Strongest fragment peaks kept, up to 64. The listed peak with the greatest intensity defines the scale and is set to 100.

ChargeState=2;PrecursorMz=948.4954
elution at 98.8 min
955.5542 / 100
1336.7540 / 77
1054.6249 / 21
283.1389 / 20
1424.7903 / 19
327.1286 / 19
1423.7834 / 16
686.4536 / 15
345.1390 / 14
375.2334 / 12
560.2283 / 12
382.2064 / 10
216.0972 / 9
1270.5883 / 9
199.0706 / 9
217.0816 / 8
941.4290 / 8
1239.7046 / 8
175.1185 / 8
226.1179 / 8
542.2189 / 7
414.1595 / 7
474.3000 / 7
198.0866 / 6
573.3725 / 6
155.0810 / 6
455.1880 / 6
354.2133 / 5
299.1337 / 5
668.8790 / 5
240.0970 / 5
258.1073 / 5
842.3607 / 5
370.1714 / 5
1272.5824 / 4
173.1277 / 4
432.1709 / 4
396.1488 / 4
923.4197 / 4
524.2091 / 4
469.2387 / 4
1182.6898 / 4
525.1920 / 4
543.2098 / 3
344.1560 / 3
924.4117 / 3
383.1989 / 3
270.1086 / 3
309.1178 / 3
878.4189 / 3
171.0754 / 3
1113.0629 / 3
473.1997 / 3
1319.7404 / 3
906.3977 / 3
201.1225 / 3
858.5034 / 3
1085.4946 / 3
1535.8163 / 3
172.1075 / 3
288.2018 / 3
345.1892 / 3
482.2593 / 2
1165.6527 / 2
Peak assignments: y1 175.1185, y2 288.2018, y3 375.2334, y4 474.3000, y6 686.4536, y8 858.5034, y9 955.5542, y10 1054.6249, y11 1182.6898, y12 1239.7046, y13 1336.7540, y13++ 668.8790, y14 1423.7834, b3 216.0972, b4 345.1390, b5 473.1997, b6 560.2283, b9 842.3607, b10 941.4290, y11-NH3 1165.6527, b3-H2O 198.0866, b4-H2O 327.1286, b5-H2O 455.1880, b6-H2O 542.2189, b10-H2O 923.4197, internal PG 155.0810, internal SL-CO 173.1277, internal SE-H2O 199.0706, internal SL 201.1225, internal SE 217.0816, internal EQ-H2O 240.0970, internal EQ 258.1073, internal PGD 270.1086, internal PGQ 283.1389, internal QSPG 370.1714, internal PGQV 382.2064, internal SEQS 432.1709, internal PGDVI 482.2593, y14 iso1 1424.7903
Rank 1: GASEQSPGQVPGDVIVSLR 0.98
Molecular formula: C80H134N24O29 | Error: +0.7 ppm | Intensity explained: 82% | Observed mass: 1894.976 Da

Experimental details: Enzyme used for proteolysis: trypsin. Data were collected with HCD fragmentation on Q Exactive.